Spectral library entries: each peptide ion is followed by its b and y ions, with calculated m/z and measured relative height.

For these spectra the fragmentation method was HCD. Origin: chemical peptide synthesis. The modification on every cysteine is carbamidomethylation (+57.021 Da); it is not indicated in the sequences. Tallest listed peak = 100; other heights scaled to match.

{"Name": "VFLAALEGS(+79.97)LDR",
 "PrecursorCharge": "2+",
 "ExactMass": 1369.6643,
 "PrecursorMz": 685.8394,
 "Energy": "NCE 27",
 "mz_array": [175.119,247.144,360.228,403.230,431.265,502.302,562.771,627.250,756.292,869.376,940.414,1011.451,1124.535],
 "intensity_array": [24,100,49,23,26,22,14,28,36,61,79,82,46],
 "ion": ["y1","b2","b3","y3","b4","b5","y10 2+","y5","y6","y7","y8","y9","y10"]}

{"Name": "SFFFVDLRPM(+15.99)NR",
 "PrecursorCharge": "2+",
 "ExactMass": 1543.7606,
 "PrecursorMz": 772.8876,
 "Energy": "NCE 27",
 "mz_array": [175.119,235.108,382.176,401.721,459.235,508.769,529.245,533.250,582.303,628.313,655.837,743.340,802.435,856.424,1012.525,1370.656],
 "intensity_array": [6,8,12,100,2,2,6,12,1,4,3,8,9,1,10,2],
 "ion": ["y1","b2","b3","y6 2+","y7 2+","y8 2+","b4","y4","y9 2+","b5","y10 2+","b6","y6","b7","b8","b11"]}

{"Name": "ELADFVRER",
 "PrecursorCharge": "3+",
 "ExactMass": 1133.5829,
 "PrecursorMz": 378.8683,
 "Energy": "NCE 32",
 "mz_array": [175.119,230.635,280.169,304.162,353.703,411.217,446.735,460.263,503.277,559.331],
 "intensity_array": [18,2,5,6,84,37,100,2,6,1],
 "ion": ["y1","y3 2+","y4 2+","y2","y5 2+","y6 2+","y7 2+","y3","y8 2+","y4"]}